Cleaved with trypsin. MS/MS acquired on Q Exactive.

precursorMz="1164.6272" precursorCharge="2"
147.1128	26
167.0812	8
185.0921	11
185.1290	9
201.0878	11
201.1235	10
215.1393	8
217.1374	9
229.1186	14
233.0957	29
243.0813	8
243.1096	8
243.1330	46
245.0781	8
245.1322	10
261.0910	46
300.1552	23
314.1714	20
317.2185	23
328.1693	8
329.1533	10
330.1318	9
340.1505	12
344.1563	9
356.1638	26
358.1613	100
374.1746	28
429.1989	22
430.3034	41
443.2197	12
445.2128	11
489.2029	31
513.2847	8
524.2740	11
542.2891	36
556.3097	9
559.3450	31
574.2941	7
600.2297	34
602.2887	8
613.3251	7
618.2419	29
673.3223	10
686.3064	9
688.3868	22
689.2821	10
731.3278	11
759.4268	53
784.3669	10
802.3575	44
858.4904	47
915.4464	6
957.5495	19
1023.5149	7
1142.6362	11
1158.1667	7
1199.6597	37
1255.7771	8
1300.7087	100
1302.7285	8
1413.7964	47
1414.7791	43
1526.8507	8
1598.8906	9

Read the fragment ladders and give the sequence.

The precursor has m/z 1164.6272 and charge 2+, which gives a neutral mass of 2327.240 Da.

y ladder, starting at 19.018 for water plus a proton, read from the C-terminus:
y1 147.1128: +128.0950 = K
y3 317.2185: +170.1057 = possibly A + V, or G + L/I
y4 430.3034: +113.0849 = L/I
y5 559.3450: +129.0416 = E
y6 688.3868: +129.0418 = E
y7 759.4268: +71.0400 = A
y8 858.4904: +99.0636 = V
y9 957.5495: +99.0591 = V
y11 1142.6362: +185.0867 = possibly A + N, or G + Q
y12 1199.6597: +57.0235 = G
y13 1300.7087: +101.0490 = T
y14 1413.7964: +113.0877 = L/I
Spacing between the final y ion and MH+: 914.45 = an unread stretch

b series read N-terminus first; origin at a proton (1.007):
b2 261.0910: +260.0837 = possibly E + M
b3 374.1746: +113.0836 = L/I
b5 618.2419: +244.0673 = possibly D + E
b6 731.3278: +113.0859 = L/I
b7 802.3575: +71.0297 = A
b8 915.4464: +113.0889 = L/I

Result: {260.0837}L{244.0673}LALLTG{185.0867}VVAEEL{170.1057}K, incomplete where a mass is shown. L stands for leucine or isoleucine, which have the same mass.

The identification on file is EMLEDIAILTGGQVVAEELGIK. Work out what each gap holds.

260.0837: EM, 260.083 by calculation
244.0673: ED, 244.070 by calculation
185.0867: GQ, 185.080 by calculation
170.1057: GI, 170.106 by calculation
The peptide's calculated mass is 2327.229 Da.

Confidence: 0.99
Fragment ions:
- y1+, 147.1128
- internal IA, 185.1290
- internal AE, 201.0878
- internal DI-CO, 201.1235
- internal LT, 215.1393
- internal ML-CO, 217.1374
- internal DI, 229.1186
- a2+, 233.0957
- b2-H2O+, 243.0813
- internal GGQ, 243.1096
- internal LE, 243.1330
- internal ED, 245.0781
- internal ML, 245.1322
- b2+, 261.0910
- internal DIA, 300.1552
- y3+, 317.2185
- internal AEE, 330.1318
- internal LED-H2O, 340.1505
- internal TGGQ, 344.1563
- b3-H2O+, 356.1638
- internal LED, 358.1613
- b3+, 374.1746
- internal EDIA, 429.1989
- y4+, 430.3034
- internal MLED, 489.2029
- y5+, 559.3450
- b5-H2O+, 600.2297
- b5+, 618.2419
- y6+, 688.3868
- b6+, 731.3278
- y7+, 759.4268
- b7+, 802.3575
- y8+, 858.4904
- b8+, 915.4464
- y9+, 957.5495
- y11+, 1142.6362
- y12+, 1199.6597
- y13+, 1300.7087
- y14+, 1413.7964